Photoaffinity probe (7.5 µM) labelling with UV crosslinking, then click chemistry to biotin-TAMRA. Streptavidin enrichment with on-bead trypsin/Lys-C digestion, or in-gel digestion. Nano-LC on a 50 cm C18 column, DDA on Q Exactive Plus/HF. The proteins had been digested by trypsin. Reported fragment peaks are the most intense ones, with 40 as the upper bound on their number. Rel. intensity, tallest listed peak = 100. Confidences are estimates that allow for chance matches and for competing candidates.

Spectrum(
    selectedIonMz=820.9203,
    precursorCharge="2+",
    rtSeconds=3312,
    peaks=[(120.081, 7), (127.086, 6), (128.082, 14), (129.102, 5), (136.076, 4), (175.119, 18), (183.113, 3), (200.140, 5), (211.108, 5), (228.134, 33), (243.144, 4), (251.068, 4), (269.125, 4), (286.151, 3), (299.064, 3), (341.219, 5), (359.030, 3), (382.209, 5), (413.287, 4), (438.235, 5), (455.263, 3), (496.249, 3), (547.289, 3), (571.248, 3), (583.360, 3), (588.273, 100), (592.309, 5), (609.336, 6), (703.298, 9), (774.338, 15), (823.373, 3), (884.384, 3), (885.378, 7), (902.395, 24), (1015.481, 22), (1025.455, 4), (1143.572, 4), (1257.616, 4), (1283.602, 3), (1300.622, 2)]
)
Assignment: LNLNK(+43.01)LQADPNSDR, probability 90%
Share of listed intensity explained: 74% | Bonds covered: 9 of 13 | Organism: Echinicola pacifica | Neutral mass: 1639.826 Da | Residues whose order the peaks leave open: L1-N2, P10-D13
Explained peaks: 175.119 y1+; 588.273 y5+; 703.298 y6+; 774.338 y7+; 902.395 y8+; 1015.481 y9+; 1300.622 y11+; 228.134 b2+; 341.219 b3+; 455.263 b4+; 571.248 y5-NH3+; 884.384 y8-H2O+; 885.378 y8-NH3+; 1283.602 y11-NH3+; 211.108 b2-NH3+; 438.235 b4-NH3+; 609.336 b5-NH3+; 200.140 a2+; 286.151 internal NK(+43.01)